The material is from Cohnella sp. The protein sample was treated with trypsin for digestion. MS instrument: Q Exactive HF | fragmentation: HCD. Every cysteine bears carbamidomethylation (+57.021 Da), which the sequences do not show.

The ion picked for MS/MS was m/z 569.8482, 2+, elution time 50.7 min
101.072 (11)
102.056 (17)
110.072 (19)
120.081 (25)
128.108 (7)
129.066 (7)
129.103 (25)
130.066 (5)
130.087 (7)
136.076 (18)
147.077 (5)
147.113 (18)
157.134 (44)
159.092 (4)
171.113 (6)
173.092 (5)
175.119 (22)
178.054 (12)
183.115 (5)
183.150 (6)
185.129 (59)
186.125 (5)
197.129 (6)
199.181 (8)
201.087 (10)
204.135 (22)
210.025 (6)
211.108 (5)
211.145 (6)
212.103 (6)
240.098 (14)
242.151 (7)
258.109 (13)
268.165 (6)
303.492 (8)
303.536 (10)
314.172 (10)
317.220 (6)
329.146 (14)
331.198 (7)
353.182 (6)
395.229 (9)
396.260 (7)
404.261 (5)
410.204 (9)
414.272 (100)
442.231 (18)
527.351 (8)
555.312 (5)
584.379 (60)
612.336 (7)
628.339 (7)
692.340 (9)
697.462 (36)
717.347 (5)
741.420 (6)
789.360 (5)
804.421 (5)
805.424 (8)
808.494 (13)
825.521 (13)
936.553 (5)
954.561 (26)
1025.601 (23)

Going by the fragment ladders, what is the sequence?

The precursor at m/z 569.8482, charge 2+, has a neutral mass of 1137.682 Da.

Here is the y series, read from the C-terminus and starting from water plus a proton (19.018):
y1 147.113: +128.095 = K
y2 204.135: +57.022 = G
y3 317.220: +113.085 = L/I
y4 414.272: +97.052 = P
y6 584.379: +170.107 = possibly A + V, or G + L/I (order not shown)
y7 697.462: +113.083 = L/I
y8 825.521: +128.059 = Q
y9 954.561: +129.040 = E
y10 1025.601: +71.040 = A
Subtract the last y ion from the whole peptide (MH+): 113.09 = L/I

b series, N-terminal residue first, counted from a proton (1.007):
b2 185.129: +184.122 = possibly A + L/I (order not shown)
b3 314.172: +129.043 = E
b4 442.231: +128.059 = Q
b5 555.312: +113.081 = L/I
b6 612.336: +57.024 = G

Between the cleavages of b 612.336 and y 414.272, by the precursor mass: 113.09 = L/I

Sequence matched: IAEQLGLPLGK (theoretical mass 1137.676 Da). Note that the steps do not separate L from I.

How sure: secure
Peaks accounted for: {"147.113": "y1", "204.135": "y2", "317.220": "y3", "414.272": "y4", "584.379": "y6", "697.462": "y7", "825.521": "y8", "954.561": "y9", "1025.601": "y10", "185.129": "b2", "314.172": "b3", "442.231": "b4", "555.312": "b5", "612.336": "b6", "129.103": "y1-H2O", "130.087": "y1-NH3", "186.125": "y2-H2O", "396.260": "y4-H2O", "808.494": "y8-NH3", "936.553": "y9-H2O", "157.134": "a2", "171.113": "int. LG", "173.092": "int. AE-CO", "183.150": "int. LP-CO", "201.087": "int. AE", "211.145": "int. LP", "240.098": "int. EQ-H2O", "242.151": "int. QL", "258.109": "int. EQ", "268.165": "int. GLP", "329.146": "int. AEQ", "101.072": "Imm-Q", "102.056": "Imm-E"}